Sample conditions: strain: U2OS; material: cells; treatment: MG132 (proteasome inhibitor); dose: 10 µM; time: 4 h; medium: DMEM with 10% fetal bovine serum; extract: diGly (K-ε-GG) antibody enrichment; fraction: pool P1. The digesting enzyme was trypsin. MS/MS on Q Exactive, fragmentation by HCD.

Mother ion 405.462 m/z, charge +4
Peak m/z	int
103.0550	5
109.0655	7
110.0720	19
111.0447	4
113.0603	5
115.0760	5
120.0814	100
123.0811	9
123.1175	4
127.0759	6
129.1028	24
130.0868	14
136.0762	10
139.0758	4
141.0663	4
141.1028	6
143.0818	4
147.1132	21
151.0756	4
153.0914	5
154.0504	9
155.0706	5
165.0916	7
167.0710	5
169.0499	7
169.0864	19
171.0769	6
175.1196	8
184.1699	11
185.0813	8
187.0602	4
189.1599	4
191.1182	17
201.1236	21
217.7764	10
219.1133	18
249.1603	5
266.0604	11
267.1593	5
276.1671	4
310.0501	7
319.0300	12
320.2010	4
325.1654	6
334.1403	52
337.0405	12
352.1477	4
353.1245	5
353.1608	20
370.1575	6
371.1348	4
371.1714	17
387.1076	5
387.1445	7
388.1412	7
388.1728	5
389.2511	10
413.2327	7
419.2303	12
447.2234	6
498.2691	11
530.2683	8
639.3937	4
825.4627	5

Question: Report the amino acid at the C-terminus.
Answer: Lysine, written K.

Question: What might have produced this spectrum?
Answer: FADILSM[+15.9949]ADHLK[+114.0429]K [99%]

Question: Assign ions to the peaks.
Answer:
147.1132 y1
389.2511 y2
639.3937 y4
320.2010 y4++
825.4627 y6
413.2327 y6++
530.2683 y8++
219.1133 b2
334.1403 b3
447.2234 b4
129.1028 y1-H2O
130.0868 y1-NH3
498.2691 y8-CH4SO++
191.1182 a2
419.2303 a4
201.1236 internal-LS
110.0720 imm(H)
120.0814 imm(F)